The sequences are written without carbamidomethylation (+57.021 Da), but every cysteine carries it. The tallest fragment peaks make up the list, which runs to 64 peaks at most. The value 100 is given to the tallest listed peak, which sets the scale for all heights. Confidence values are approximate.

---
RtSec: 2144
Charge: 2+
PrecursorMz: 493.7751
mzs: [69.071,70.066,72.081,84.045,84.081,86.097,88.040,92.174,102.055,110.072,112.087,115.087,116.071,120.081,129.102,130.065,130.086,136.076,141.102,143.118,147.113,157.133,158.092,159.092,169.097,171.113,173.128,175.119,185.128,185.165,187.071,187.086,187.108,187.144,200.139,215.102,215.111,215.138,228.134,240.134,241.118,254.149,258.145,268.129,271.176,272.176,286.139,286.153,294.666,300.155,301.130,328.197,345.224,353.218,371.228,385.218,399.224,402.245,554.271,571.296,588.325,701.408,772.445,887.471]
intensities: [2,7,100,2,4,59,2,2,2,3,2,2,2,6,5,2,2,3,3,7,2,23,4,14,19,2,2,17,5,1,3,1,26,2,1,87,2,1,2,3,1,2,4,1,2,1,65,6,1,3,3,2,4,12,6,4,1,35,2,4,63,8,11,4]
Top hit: VDAIWGGLR
Conf.: very high, 99%
Modifications: none
Formula: C45H71N13O12
Precursor mass error: +1.1 ppm
Intensity explained: 85%
Bond coverage: 7 of 8
Source protein: Exported protein (VSAL_II0489, B6ERB2)
Protein positions: 176-184
Precursor neutral mass: 985.536 Da
Assigned peaks: V immonium 72.081; L/I immonium 86.097; D immonium 88.040; R-NH3 immonium 112.087; internal GL-CO 143.118; internal AI-CO 157.133; y1-NH3 158.092; W immonium 159.092; internal GL 171.113; y1 175.119; internal AI 185.128; internal DA 187.071; a2 187.108; b2 215.102; internal GGL 228.134; a3 258.145; b3-H2O 268.129; y2-NH3 271.176; b3 286.139; y5-NH3(2+) 286.153; y5(2+) 294.666; internal DAI 300.155; internal WGG 301.130; y3-NH3 328.197; y3 345.224; a4 371.228; y4-NH3 385.218; b4 399.224; y4 402.245; y5-NH3 571.296; y5 588.325; y6 701.408; y7 772.445; y8 887.471

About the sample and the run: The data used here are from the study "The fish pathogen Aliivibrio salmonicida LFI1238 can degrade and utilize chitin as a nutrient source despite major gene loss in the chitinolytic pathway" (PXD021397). Taxon: Aliivibrio salmonicida LFI1238. Sample conditions: strain: LFI1238; medium: minimal medium with 1% beta-chitin as sole carbon source; time: mid-exponential phase. enzyme=trypsin. Spectra from Q Exactive, fragmentation method HCD.